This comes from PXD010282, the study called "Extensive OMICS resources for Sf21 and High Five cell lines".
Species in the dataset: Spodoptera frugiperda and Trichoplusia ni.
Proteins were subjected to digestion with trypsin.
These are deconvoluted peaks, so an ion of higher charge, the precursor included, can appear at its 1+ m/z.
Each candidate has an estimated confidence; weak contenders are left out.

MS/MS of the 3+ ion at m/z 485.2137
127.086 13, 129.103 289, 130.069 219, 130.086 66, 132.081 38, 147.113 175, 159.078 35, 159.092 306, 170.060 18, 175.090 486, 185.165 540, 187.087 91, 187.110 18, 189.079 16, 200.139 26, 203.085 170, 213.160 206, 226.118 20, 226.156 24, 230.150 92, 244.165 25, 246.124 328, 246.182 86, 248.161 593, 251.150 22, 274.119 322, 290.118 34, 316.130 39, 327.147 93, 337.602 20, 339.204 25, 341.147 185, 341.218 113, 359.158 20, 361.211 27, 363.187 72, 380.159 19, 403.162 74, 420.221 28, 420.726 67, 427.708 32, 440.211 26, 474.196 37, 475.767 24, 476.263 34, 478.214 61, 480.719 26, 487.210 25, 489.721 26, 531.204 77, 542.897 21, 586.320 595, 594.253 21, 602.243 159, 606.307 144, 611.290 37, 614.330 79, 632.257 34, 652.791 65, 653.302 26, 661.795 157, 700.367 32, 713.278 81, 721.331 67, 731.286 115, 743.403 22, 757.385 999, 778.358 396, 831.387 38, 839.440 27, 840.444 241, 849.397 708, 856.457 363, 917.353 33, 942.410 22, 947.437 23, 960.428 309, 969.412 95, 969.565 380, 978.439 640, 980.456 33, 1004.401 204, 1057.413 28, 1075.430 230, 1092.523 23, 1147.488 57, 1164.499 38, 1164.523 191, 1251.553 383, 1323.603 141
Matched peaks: y1-H2O = 129.103, y1-NH3 = 130.086, y1 = 147.113, int(AS) = 159.078, immonium W = 159.092, a2 = 175.090, b2 = 203.085, y2-H2O = 230.150, int(SW-CO) = 246.124, y2 = 248.161, int(SW) = 274.119, b3 = 290.118, int(WE) = 316.130, int(DKD) = 359.158, y3 = 363.187, int(SWE) = 403.162, int(ASWE) = 474.196, y4 = 478.214, y9-H2O++ = 480.719, y9++ = 489.721, y5 = 606.307, y12-H2O++ = 652.791, y12++ = 661.795, y6 = 721.331, y7 = 778.358, y8-H2O = 831.387, y8 = 849.397, y9-H2O = 960.428, y9 = 978.439, y10-NH3 = 1147.488, y10 = 1164.523, y11 = 1251.553
Top candidate: MASWEAGDKDDTK (prob. 0.99)
PTMs: none; Bond coverage: 12 of 12; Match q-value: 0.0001; Measured neutral mass: 1452.619 Da